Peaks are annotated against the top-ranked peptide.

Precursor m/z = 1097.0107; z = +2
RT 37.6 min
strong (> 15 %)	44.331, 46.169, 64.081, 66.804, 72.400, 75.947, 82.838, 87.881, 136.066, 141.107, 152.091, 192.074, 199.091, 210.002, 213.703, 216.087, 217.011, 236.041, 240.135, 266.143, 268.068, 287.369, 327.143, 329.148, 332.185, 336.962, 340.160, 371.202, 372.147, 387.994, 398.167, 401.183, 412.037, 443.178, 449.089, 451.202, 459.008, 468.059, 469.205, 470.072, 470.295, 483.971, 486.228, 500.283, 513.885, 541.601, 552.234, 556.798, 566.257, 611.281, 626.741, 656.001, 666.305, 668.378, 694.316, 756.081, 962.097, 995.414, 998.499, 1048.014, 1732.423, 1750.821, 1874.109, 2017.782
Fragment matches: 500.28 [y6] | 668.38 [y8 +PA] | 998.50 [y12] | 1750.82 [y22] | 372.15 [b5] | 611.28 [b8 +APA]
Leading candidate: GGDAAAPAAGGDAAAASGDAPAPAGGAK
Estimated probability: 60%
Measured neutral mass: 2192.007 Da

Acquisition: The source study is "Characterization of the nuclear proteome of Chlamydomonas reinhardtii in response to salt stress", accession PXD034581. Organism(s): Chlamydomonas reinhardtii. Experimental condition: strain: CC-503 cw92 mt+; material: cells; extract: nuclear proteins; medium: TAP medium; time: 24 h. Digestion enzyme: trypsin. Data acquired on maXis.